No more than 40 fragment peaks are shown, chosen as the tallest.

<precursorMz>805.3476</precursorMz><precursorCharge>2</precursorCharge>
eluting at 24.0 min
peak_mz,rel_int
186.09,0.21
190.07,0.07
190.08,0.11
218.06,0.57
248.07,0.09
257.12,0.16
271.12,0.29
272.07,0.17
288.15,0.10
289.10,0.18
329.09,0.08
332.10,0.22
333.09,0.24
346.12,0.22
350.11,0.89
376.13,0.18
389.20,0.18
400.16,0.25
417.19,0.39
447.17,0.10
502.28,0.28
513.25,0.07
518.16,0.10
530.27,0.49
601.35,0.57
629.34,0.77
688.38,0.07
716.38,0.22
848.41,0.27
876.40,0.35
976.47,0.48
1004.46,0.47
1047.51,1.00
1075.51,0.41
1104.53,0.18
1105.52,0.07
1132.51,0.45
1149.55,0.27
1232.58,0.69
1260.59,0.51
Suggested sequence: MREIVSC[Carbamidomethyl]QAGQC[Carbamidomethyl]GN - secure
PTMs: carbamidomethylation on C7 and carbamidomethylation on C12; Formula: C61H104N22O23S3; Monoisotopic mass: 1608.6807 Da; Precursor error: -0.0 ppm; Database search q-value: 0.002; Neutral mass: 1608.681 Da
Assignments:
a9	1047.51
y3	350.11
b5	629.34
a11	1232.58
internal C[Carbamidomethyl]G	218.06
a5	601.35
b11	1260.59
b4	530.27
a8	976.47
b8	1004.46
b10	1132.51
b9	1075.51
b3	417.19
b7	876.40
b2-NH3	271.12
a4	502.28
a7	848.41
b3-NH3	400.16
y3-NH3	333.09
b6	716.38
y3-H2O	332.10
internal GQC[Carbamidomethyl]	346.12
internal GQ	186.09
internal C[Carbamidomethyl]Q	289.10
a3	389.20
a10	1104.53
internal SC[Carbamidomethyl]Q	376.13
internal QAG	257.12
y2	190.08
internal SC[Carbamidomethyl]QA	447.17
y5-NH3	518.16
b2	288.15
internal SC[Carbamidomethyl]	248.07
b4-NH3	513.25
internal C[Carbamidomethyl]G-CO	190.07
a6	688.38

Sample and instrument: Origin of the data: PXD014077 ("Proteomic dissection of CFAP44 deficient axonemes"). Sample source (organism): Leishmania mexicana MHOM/GT/2001/U1103. Promastigotes extracted with 1% octylglucoside, then 1M NaCl; flagellar skeletons purified by sucrose gradient centrifugation; FASP tryptic digestion; LC-MS/MS on Q Exactive; label-free quantitation (SINQ). Experimental condition: strain: MHOM/GT/2001/U1103 Cas9 T7; material: flagellar skeletons (axonemes) of promastigotes; genotype: parental (Cas9 T7); extract: detergent- and salt-insoluble flagellar skeleton fraction. Protease for the digest: trypsin. Instrument: Q Exactive; fragmentation: HCD.